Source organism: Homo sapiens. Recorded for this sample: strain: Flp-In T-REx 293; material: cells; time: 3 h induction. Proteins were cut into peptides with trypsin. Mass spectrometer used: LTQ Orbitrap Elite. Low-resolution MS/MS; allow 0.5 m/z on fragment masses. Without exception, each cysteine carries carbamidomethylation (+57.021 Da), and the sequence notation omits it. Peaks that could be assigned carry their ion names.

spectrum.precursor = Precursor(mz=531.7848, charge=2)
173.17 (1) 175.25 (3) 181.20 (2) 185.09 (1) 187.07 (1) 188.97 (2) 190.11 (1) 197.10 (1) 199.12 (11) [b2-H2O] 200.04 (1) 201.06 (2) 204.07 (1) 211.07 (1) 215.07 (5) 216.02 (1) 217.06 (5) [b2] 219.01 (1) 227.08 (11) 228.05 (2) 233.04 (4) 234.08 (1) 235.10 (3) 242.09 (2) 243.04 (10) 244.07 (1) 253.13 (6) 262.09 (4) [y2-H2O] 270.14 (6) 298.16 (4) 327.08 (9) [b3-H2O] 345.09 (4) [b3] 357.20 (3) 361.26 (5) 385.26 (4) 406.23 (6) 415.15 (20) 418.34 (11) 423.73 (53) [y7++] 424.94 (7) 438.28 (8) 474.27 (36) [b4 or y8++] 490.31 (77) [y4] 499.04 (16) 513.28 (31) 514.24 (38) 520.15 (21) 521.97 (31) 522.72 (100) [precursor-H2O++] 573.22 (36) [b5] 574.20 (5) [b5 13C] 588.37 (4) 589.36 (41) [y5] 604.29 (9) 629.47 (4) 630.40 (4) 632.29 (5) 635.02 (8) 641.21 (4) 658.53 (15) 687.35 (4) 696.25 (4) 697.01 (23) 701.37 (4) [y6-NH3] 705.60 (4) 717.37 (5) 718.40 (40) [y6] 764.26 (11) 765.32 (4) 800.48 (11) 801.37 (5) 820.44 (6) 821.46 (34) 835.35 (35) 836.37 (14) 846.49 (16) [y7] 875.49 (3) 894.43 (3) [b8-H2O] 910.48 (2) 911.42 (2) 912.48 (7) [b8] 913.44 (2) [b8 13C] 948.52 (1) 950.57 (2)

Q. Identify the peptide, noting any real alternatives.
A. DTQEVPLEK(+4.03), 99%

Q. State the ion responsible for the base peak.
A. m/z 522.72 is identified as precursor-H2O++, representing the whole peptide after loss of water.

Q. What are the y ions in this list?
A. y4, y5, y6 and y7.